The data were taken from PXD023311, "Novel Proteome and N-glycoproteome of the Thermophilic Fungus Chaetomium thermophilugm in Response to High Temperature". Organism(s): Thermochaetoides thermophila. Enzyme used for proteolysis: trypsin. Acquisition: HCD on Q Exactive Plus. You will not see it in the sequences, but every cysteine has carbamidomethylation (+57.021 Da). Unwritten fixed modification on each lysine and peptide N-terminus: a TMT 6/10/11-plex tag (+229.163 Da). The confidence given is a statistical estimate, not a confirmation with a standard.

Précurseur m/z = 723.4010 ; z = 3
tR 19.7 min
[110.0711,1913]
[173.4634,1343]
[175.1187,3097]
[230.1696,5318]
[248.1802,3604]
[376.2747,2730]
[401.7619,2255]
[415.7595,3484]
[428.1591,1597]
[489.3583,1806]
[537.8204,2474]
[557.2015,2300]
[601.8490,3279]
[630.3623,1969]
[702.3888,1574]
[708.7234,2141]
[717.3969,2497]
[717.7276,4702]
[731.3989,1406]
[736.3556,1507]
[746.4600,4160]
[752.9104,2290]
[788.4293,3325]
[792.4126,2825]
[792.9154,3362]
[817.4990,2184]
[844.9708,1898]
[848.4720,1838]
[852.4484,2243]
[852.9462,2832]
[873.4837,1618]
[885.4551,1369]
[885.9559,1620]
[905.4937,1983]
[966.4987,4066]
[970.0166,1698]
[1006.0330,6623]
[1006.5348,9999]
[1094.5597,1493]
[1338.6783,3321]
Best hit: ENKPFQGGSTALGTFR
Estimated confidence: secure
Other candidates: none
PTMs: only the fixed ones
Calculated mass: 2167.1791 Da
Backbone bonds with an ion: 13 of 15
From protein: Aspartyl-tRNA synthetase-like protein (CTHT_0060810, G0SF50)
Organism: Chaetomium thermophilum
Order not fixed by the main ion series: P4-F5, T14-F15
Labelled peaks: 175.1187 -> y1; 230.1696 -> whole tag; 415.7595 -> b3^2; 537.8204 -> b5^2; 601.8490 -> b6^2; 630.3623 -> b7^2; 702.3888 -> b9^2; 717.3969 -> precursor-H2O^3; 717.7276 -> precursor-NH3^3; 752.9104 -> b10^2; 788.4293 -> b11^2; 844.9708 -> b12^2; 848.4720 -> y14^2; 852.4484 -> y8; 873.4837 -> b13^2; 905.4937 -> y15^2; 966.4987 -> y10; 1094.5597 -> y11; 1338.6783 -> y13